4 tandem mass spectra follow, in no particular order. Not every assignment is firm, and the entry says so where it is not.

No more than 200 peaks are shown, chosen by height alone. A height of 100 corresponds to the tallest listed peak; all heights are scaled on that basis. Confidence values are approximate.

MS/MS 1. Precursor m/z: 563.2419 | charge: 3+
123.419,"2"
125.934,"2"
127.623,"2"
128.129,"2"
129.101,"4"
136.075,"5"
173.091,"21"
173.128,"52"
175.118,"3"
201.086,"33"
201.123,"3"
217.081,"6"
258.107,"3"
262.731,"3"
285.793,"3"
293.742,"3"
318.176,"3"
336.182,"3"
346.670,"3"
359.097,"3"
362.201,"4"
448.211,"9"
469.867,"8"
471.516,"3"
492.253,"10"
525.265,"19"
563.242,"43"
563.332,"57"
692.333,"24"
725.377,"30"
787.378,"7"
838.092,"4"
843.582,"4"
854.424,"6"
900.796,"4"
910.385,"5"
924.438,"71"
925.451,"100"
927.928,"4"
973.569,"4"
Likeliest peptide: not identified
Measured neutral mass: 1686.704 Da

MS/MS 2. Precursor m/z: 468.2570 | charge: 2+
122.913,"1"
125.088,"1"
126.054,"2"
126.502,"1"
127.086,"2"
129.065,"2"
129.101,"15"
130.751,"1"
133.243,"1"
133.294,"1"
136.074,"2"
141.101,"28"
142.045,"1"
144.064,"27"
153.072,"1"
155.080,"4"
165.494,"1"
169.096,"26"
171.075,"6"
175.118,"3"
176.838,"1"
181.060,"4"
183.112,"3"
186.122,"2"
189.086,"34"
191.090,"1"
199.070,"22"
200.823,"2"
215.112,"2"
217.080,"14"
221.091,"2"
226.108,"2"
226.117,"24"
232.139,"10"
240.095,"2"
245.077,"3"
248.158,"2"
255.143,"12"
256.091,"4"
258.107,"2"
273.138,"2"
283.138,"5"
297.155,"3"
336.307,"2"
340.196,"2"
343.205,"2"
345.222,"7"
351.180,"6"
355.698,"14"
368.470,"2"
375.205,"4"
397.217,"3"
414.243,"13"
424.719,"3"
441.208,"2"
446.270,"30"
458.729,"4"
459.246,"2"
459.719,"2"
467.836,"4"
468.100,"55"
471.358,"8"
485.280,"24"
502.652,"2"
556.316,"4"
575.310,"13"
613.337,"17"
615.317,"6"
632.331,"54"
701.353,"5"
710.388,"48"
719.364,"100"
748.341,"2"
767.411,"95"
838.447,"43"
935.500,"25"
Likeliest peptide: unknown
Measured neutral mass: 934.499 Da

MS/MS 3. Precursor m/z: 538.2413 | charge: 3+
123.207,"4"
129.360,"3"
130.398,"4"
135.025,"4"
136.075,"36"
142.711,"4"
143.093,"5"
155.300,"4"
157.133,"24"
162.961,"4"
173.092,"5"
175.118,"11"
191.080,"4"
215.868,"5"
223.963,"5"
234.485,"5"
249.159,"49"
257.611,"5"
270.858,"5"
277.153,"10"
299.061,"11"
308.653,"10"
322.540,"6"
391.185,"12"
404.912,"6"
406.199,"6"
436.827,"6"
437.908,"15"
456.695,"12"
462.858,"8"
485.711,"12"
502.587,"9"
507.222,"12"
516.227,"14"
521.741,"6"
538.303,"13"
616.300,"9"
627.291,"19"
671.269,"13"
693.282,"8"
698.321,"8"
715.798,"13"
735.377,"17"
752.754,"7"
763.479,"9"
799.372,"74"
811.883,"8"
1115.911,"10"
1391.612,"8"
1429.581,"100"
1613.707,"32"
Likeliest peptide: no confident match
Measured neutral mass: 1611.702 Da

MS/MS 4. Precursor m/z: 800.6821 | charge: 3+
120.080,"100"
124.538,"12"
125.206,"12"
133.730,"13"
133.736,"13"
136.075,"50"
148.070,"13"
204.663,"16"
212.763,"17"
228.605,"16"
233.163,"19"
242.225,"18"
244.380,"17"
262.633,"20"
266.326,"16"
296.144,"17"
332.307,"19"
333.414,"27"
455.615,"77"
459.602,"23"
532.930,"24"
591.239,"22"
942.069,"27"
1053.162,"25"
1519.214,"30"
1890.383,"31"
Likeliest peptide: none found
Measured neutral mass: 2399.024 Da

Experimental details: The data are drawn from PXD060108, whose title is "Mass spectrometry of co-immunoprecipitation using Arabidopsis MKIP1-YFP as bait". Organism of origin: Arabidopsis thaliana. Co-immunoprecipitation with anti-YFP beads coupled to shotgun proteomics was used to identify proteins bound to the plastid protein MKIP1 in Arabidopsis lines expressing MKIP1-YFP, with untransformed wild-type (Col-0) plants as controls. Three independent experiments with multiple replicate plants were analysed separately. The enzyme used for digestion was trypsin. Note that the instrument was Q Exactive. The peak lists were processed by MaxQuant, which moves fragments of known charge to their 1+ m/z.